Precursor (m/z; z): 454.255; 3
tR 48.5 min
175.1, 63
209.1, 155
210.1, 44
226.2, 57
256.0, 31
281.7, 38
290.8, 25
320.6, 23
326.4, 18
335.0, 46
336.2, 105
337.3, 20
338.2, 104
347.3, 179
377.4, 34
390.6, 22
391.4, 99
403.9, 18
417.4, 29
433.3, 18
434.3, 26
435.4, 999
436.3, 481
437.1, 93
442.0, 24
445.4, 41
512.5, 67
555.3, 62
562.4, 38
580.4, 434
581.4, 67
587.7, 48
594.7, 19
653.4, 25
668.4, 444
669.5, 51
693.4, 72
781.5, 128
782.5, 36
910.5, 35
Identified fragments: 175.1 (y1), 338.2 (y2), 580.4 (y4), 290.8 (y4++), 693.4 (y5), 347.3 (y5++), 226.2 (b2), 555.3 (b5), 668.4 (b6), 335.0 (b6++), 781.5 (b7), 391.4 (b7++), 910.5 (b8), 512.5 (b9++), 433.3 (y3-H2O), 434.3 (y3-NH3), 562.4 (y4-H2O), 209.1 (b2-NH3), 581.4 (y4 isotope), 669.5 (b6 isotope), 782.5 (b7 isotope)
Putative peptide: KPEEALIEIYR
Confidence: secure, 99%
Formula: C62H101N15O19
Monoisotopic mass: 1359.7398 Da
Intensity explained: 51%
Bond coverage: 7 of 10
Precursor neutral mass: 1359.743 Da

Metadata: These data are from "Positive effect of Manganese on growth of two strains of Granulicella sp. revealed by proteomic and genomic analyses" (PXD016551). The sample derives from Granulicella sp. The sample: strain: WH15; genome: CP042596; material: cells (cytosolic protein extract); time: day 4 of growth; medium: PSYL5 medium. The proteins had been digested by trypsin. Instrument: LTQ Orbitrap Velos, CID. Fragments were measured at unit resolution, so match them within 0.5 m/z.